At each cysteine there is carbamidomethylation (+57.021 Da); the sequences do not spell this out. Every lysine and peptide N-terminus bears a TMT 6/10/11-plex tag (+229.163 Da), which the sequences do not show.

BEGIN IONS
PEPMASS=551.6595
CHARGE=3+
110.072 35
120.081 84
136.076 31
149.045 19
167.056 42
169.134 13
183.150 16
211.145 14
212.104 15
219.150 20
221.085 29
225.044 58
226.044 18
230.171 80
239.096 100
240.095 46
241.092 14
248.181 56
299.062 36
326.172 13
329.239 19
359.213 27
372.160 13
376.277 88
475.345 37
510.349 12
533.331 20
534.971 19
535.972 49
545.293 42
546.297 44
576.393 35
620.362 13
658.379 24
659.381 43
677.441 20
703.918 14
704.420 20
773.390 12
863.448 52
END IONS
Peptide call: VFGSQN[+0.9840]LTTVK
Estimated confidence: 80%
Other possibilities: VFGSQ[+0.9840]NLTTVK - 20%
These differ only in where the modification sits.
Protein's organism: Mus musculus
Ions assigned for the first candidate:
ion	m/z
imm F	120.08
whole tag	230.17
b1	329.24
y1	376.28
y2	475.35
b3	533.33
y3	576.39
b4	620.36
y4	677.44
b6	863.45

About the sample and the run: The sample was obtained from Mus musculus. The sample: strain: C57BL/6J; material: pancreatic islets.